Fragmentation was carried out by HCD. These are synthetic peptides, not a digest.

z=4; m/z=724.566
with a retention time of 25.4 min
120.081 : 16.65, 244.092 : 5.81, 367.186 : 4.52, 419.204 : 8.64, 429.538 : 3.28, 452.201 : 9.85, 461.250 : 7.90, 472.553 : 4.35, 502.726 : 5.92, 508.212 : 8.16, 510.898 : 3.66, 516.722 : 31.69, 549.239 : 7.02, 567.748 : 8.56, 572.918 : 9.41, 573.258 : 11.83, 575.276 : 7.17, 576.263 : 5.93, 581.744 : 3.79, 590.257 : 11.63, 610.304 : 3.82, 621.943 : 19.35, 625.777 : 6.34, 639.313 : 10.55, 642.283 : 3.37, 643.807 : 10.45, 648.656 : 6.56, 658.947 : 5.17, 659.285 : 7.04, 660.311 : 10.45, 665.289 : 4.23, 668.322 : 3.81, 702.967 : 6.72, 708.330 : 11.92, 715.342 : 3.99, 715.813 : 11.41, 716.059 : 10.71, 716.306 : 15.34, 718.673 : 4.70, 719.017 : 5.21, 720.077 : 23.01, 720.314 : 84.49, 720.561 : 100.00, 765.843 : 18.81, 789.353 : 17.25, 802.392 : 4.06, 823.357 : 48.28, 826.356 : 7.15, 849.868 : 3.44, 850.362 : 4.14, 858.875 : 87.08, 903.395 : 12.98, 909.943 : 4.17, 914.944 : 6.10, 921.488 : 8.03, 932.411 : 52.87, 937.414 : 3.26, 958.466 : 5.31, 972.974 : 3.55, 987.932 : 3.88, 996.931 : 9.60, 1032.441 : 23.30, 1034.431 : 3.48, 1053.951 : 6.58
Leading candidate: FRDPGSENEFADDEHSTVEESEGRR - secure, 99%
Modifications: none
Calculated mass: 2894.2339 Da
Explained intensity: 79%
Neutral mass: 2894.235 Da
Order not shown by the fragments: F1-D3, P4-S6, S16-E19, E20-R25
Assigned peaks: [(120.081, "imm. F"), (244.092, "int. EN"), (367.186, "y(6)++"), (419.204, "b(3)"), (429.538, "y(11)+++"), (452.201, "b(8)++"), (472.553, "y(12)+++"), (508.212, "b(9)-NH3++"), (510.898, "y(13)+++"), (516.722, "b(9)++"), (549.239, "y(14)+++"), (572.918, "y(15)+++"), (573.258, "y(15)+++ iso1"), (575.276, "y(10)++"), (581.744, "b(10)-NH3++"), (590.257, "b(10)++"), (621.943, "y(16)+++"), (625.777, "b(11)++"), (643.807, "y(11)++"), (660.311, "b(6)"), (702.967, "y(18)+++"), (708.330, "y(12)++"), (715.342, "y(6)-H2O"), (720.314, "p-NH3++++"), (720.561, "p-NH3++++ iso1"), (765.843, "y(13)++"), (789.353, "b(7)"), (823.357, "y(14)++"), (826.356, "y(22)+++"), (849.868, "y(15)-H2O++"), (850.362, "y(15)-NH3++"), (858.875, "y(15)++"), (903.395, "b(8)"), (932.411, "y(16)++"), (987.932, "y(17)-H2O++"), (996.931, "y(17)++"), (1032.441, "b(9)"), (1053.951, "y(18)++")]